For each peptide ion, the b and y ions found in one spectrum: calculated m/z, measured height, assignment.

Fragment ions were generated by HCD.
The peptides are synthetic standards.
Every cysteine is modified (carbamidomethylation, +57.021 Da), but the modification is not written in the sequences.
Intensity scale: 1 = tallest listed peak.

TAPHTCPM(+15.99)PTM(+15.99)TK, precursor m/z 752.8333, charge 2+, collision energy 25
mz:173.092 ab:0.01 b2
mz:248.160 ab:0.02 y2
mz:395.196 ab:0.01 y3
mz:407.204 ab:0.03 b4
mz:508.251 ab:0.03 b5
mz:593.296 ab:0.04 y5
mz:618.265 ab:0.02 y10++
mz:666.791 ab:1.00 y11++
mz:668.282 ab:0.05 b6
mz:702.309 ab:0.03 y12++
mz:837.384 ab:0.08 y7
mz:912.370 ab:0.04 b8
mz:997.415 ab:0.06 y8
mz:1098.463 ab:0.07 y9
mz:1235.522 ab:0.02 y10

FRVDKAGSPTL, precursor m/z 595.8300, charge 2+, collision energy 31
mz:233.150 ab:0.22 y2
mz:304.177 ab:0.10 b2
mz:330.202 ab:1.00 y3
mz:417.234 ab:0.08 y4
mz:431.233 ab:0.17 b8++
mz:479.759 ab:0.23 b9++
mz:518.272 ab:0.35 b4
mz:530.283 ab:0.47 b10++
mz:646.367 ab:0.18 b5
mz:717.404 ab:0.19 b6
mz:774.426 ab:0.37 b7
mz:861.458 ab:0.97 b8

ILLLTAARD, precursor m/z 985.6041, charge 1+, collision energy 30
mz:227.175 ab:0.50 b2
mz:290.146 ab:0.10 y2
mz:340.259 ab:0.82 b3
mz:361.183 ab:0.11 y3
mz:432.220 ab:0.12 y4
mz:453.344 ab:0.10 b4
mz:533.268 ab:0.13 y5
mz:554.391 ab:0.17 b5
mz:625.428 ab:0.16 b6
mz:696.465 ab:0.09 b7
mz:852.567 ab:1.00 b8

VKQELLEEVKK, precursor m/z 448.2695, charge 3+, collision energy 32
mz:147.113 ab:0.24 y1
mz:187.642 ab:0.01 y3++
mz:228.171 ab:0.34 b2
mz:243.140 ab:0.14 b4++
mz:252.163 ab:0.01 y4++
mz:275.208 ab:0.44 y2
mz:299.682 ab:0.06 b5++
mz:316.684 ab:0.03 y5++
mz:356.229 ab:0.10 b3
mz:373.226 ab:0.12 y6++
mz:374.276 ab:0.32 y3
mz:429.768 ab:0.04 y7++
mz:485.272 ab:0.29 b4
mz:494.290 ab:0.02 y8++
mz:503.319 ab:0.47 y4
mz:558.319 ab:0.06 y9++
mz:598.356 ab:0.43 b5
mz:622.366 ab:0.27 y10++
mz:632.361 ab:1.00 y5
mz:711.440 ab:0.09 b6
mz:745.445 ab:0.42 y6
mz:840.483 ab:0.02 b7
mz:858.529 ab:0.13 y7
mz:969.525 ab:0.06 b8
mz:987.572 ab:0.08 y8
mz:1115.631 ab:0.04 y9

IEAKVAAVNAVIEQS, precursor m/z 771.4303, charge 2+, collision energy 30
mz:106.050 ab:0.07 y1
mz:234.108 ab:0.58 y2
mz:243.134 ab:0.44 b2
mz:314.171 ab:0.06 b3
mz:363.151 ab:0.24 y3
mz:442.266 ab:0.07 b4
mz:448.764 ab:0.50 b9++
mz:476.235 ab:0.13 y4
mz:484.282 ab:1.00 b10++
mz:533.816 ab:0.26 b11++
mz:541.334 ab:0.21 b5
mz:575.304 ab:0.04 y5
mz:590.358 ab:0.03 b12++
mz:612.372 ab:0.25 b6
mz:683.409 ab:0.20 b7
mz:714.888 ab:0.03 y14++
mz:782.477 ab:0.31 b8
mz:896.520 ab:0.15 b9
mz:967.557 ab:0.45 b10
mz:1066.625 ab:0.47 b11
mz:1179.710 ab:0.14 b12
mz:1308.752 ab:0.09 b13

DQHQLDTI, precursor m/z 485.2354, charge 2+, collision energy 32
mz:132.102 ab:0.97 y1
mz:233.150 ab:0.64 y2
mz:244.093 ab:0.07 b2
mz:311.651 ab:0.04 b5++
mz:369.164 ab:0.12 b6++
mz:381.152 ab:0.70 b3
mz:419.688 ab:0.06 b7++
mz:509.210 ab:1.00 b4
mz:622.294 ab:0.50 b5
mz:737.321 ab:0.81 b6
mz:838.369 ab:0.22 b7

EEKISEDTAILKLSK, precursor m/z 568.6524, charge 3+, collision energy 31
mz:147.113 ab:0.21 y1
mz:234.145 ab:0.20 y2
mz:259.092 ab:0.08 b2
mz:294.708 ab:0.10 y5++
mz:347.229 ab:0.30 y3
mz:351.250 ab:0.27 y6++
mz:386.768 ab:0.25 y7++
mz:387.187 ab:0.04 b3
mz:416.190 ab:0.02 b7++
mz:437.292 ab:0.31 y8++
mz:466.714 ab:0.06 b8++
mz:475.324 ab:0.43 y4
mz:494.806 ab:0.11 y9++
mz:500.271 ab:0.12 b4
mz:502.233 ab:0.05 b9++
mz:559.327 ab:0.07 y10++
mz:587.304 ab:0.04 b5
mz:588.408 ab:1.00 y5
mz:602.843 ab:0.43 y11++
mz:659.385 ab:0.23 y12++
mz:701.492 ab:0.70 y6
mz:716.346 ab:0.02 b6
mz:723.432 ab:0.24 y13++
mz:735.906 ab:0.02 b13++
mz:772.529 ab:0.33 y7
mz:779.422 ab:0.07 b14++
mz:787.954 ab:0.04 y14++
mz:831.373 ab:0.13 b7
mz:873.577 ab:0.08 y8
mz:932.421 ab:0.06 b8
mz:988.604 ab:0.05 y9
mz:1003.458 ab:0.13 b9
mz:1116.542 ab:0.02 b10
mz:1204.678 ab:0.04 y11